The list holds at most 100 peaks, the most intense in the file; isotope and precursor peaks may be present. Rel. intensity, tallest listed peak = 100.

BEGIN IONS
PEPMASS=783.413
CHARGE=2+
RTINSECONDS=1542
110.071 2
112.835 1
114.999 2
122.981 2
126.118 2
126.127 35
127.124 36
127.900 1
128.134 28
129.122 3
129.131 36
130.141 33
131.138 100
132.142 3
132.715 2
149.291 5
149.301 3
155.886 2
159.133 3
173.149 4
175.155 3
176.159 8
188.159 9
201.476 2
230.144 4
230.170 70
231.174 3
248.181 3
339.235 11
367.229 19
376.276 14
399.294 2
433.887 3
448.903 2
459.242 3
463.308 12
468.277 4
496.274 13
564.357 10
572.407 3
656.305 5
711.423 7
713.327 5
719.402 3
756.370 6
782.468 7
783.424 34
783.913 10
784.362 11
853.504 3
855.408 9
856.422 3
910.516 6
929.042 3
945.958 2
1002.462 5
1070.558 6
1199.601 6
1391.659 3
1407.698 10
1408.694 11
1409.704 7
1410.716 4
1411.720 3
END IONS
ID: [TMT6plex]-HEC[Carbamidomethyl]GAAFTSK[TMT6plex] - 0.99
Modifications: a TMT 6/10/11-plex tag on the N-terminus, carbamidomethylation on C3 and a TMT 6/10/11-plex tag on K10
Chemical formula: C62[13C]8H110N16[15N]2O20S
Explained intensity: 72%
Bonds covered: 8 of 9
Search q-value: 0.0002
Measured neutral mass: 1564.811 Da
Annotated peaks: {"376.276": "y1+", "463.308": "y2+", "564.357": "y3+", "711.423": "y4+", "853.504": "y6+", "910.516": "y7+", "1070.558": "y8+", "1199.601": "y9+", "367.229": "b1+", "496.274": "b2+", "656.305": "b3+", "713.327": "b4+", "855.408": "b6+", "1002.462": "b7+", "339.235": "a1+", "468.277": "a2+", "110.071": "imm(H)", "230.170": "tag ion", "126.118": "reporter ion", "126.127": "reporter ion", "127.124": "reporter ion", "128.134": "reporter ion", "129.131": "reporter ion", "130.141": "reporter ion", "131.138": "reporter ion", "132.142": "reporter ion iso1", "231.174": "tag ion iso1"}

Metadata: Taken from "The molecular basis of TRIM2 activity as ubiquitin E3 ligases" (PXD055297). Species in the dataset: Homo sapiens and Mus musculus. Experimental condition: method: TMT isobaric labelling, high pH reversed-phase fractionation, nanoLC-MS/MS DDA; fraction: fraction 10. The protease used was trypsin. The spectra were recorded with HCD fragmentation.